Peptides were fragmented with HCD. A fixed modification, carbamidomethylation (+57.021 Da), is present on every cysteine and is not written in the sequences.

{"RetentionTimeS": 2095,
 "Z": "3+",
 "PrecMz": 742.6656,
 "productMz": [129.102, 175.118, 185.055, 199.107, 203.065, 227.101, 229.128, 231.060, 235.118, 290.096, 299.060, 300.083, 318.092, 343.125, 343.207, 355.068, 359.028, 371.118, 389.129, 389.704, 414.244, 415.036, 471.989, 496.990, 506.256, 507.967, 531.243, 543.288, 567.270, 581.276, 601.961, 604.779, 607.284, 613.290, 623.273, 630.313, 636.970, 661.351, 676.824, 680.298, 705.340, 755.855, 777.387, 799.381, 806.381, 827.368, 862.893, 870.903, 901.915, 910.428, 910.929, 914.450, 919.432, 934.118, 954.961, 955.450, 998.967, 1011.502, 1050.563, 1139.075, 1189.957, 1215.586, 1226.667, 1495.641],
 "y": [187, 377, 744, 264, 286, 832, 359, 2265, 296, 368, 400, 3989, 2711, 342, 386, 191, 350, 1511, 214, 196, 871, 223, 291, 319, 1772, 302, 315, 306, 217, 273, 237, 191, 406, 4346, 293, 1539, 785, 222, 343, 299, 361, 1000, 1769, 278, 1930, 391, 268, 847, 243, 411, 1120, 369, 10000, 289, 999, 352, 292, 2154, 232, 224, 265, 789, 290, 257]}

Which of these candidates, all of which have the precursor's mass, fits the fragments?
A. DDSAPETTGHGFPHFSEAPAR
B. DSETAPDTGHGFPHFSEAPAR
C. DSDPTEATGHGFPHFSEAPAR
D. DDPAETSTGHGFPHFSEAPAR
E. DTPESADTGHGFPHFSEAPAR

DDSAPETTGHGFPHFSEAPAR (A). Matches among the b and y ions: 20 for A, 14 for B, 16 for C, 15 for D and 13 for E.

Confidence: 99%
Fragment matches: y(17)²⁺ = 919.432 | y(6)-NH3 = 613.290 | b(3)-H2O = 300.083 | b(3) = 318.092 | b(2) = 231.060 | y(9) = 1011.502 | y(15)²⁺ = 806.381 | y(9)²⁺ = 506.256 | y(7) = 777.387 | y(6) = 630.313 | b(4)-H2O = 371.118 | y(17)-NH3²⁺ = 910.929 | y(14)²⁺ = 755.855 | y(18)²⁺ = 954.961 | y(4) = 414.244 | y(16)²⁺ = 870.903 | int(PE) = 227.101 | y(11) = 1215.586 | y(18)³⁺ = 636.970 | y(17)-H2O²⁺ = 910.428 | y(3) = 343.207 | y(1) = 175.118 | y(8) = 914.450 | a(3) = 290.096 | y(13)²⁺ = 705.340 | y(2)-NH3 = 229.128 | y(12)²⁺ = 676.824 | y(5) = 543.288 | int(PH) = 235.118 | int(PETTGH) = 623.273 | a(2) = 203.065 | int(PE-CO) = 199.107 | b(4) = 389.129